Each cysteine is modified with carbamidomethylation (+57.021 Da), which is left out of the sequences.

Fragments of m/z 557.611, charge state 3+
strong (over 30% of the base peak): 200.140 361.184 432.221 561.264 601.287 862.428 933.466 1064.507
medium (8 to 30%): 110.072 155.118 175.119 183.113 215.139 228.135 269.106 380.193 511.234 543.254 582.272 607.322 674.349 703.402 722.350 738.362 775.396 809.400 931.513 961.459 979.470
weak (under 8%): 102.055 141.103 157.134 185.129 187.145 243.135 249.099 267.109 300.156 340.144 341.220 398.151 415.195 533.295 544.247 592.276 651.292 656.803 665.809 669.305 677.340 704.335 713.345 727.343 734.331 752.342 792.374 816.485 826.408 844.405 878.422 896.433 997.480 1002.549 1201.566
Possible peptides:
  NILEHMASTLEAGER	very high, 99%
Elemental formula: C69H115N21O25S
Explained intensity: 84%
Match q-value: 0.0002
Protein: Integration host factor subunit beta (ihfB, Q9KQT4)
Location: 28-42
Measured neutral mass: 1669.811 Da
What each peak is:
* 102.055 = imm E
* 110.072 = imm H
* 175.119 = y1
* 187.145 = int(TL-CO)
* 200.140 = a2
* 215.139 = int(TL)
* 228.135 = b2
* 243.135 = int(LE)
* 249.099 = int(EH-H2O)
* 267.109 = int(EH)
* 269.106 = int(HM)
* 340.144 = int(HMA)
* 341.220 = b3
* 361.184 = y3
* 380.193 = int(LEH)
* 398.151 = int(EHM)
* 415.195 = y4-NH3
* 432.221 = y4
* 511.234 = int(LEHM)
* 543.254 = y5-H2O
* 561.264 = y5
* 592.276 = y11-H2O++
* 601.287 = y11++
* 607.322 = b5
* 656.803 = y12-H2O++
* 665.809 = y12++
* 674.349 = y6
* 713.345 = y13-H2O++
* 722.350 = y13++
* 738.362 = b6
* 775.396 = y7
* 792.374 = b7-NH3
* 809.400 = b7
* 862.428 = y8
* 878.422 = b8-H2O
* 896.433 = b8
* 933.466 = y9
* 979.470 = b9-H2O
* 997.480 = b9
* 1064.507 = y10
* 1201.566 = y11

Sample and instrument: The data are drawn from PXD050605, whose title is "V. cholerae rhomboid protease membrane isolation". Organism(s): Vibrio cholerae O1 biovar El Tor str. N16961. Experimental condition: strain: N16961; material: membrane fraction; fraction: gel band 10. Cleavage enzyme: trypsin. The mass spectrometer was Orbitrap Fusion Lumos.